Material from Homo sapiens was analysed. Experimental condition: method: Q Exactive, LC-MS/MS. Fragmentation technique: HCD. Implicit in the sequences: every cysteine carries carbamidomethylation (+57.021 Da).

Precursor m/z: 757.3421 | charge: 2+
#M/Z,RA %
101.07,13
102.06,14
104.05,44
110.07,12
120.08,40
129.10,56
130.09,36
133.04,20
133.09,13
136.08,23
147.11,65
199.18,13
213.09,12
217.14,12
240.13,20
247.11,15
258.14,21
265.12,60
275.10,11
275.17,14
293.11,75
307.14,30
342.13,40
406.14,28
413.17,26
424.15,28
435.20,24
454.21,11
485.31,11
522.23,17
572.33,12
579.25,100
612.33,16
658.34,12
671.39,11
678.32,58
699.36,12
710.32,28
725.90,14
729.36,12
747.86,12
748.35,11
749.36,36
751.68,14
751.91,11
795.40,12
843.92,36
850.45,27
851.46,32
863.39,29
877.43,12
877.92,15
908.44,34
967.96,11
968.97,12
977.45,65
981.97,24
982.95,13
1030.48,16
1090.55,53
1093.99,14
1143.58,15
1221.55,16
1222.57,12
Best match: EYMLNNAVGSCQK
Est. probability: 0.99
Other contenders: -
Calculated mass: 1512.6701 Da | Error: -0.3 ppm | Explained intensity: 53% | Bond coverage: 11 of 12 | Protein match: 3-hydroxyisobutyryl-CoA hydrolase, mitochondrial (HIBCH, Q6NVY1) | Protein positions: 121-133 | Organism: Homo sapiens | Order not shown by the fragments: E1-Y2
Fragment annotation: 147.11 y1 +K, 275.17 y2 +Q, 435.20 y3 +C, 522.23 y4 +S, 579.25 y5 +G, 678.32 y6 +V, 749.36 y7 +A, 863.39 y8 +N, 977.45 y9 +N, 1221.55 y11 +ML, 293.11 b2 +EY, 424.15 b3 +M, 129.10 y1-H2O, 130.09 y1-NH3, 258.14 y2-NH3, 275.10 b2-H2O, 406.14 b3-H2O, 102.06 a1, 265.12 a2, 101.07 immonium Q, 104.05 immonium M, 133.04 immonium C(cam), 136.08 immonium Y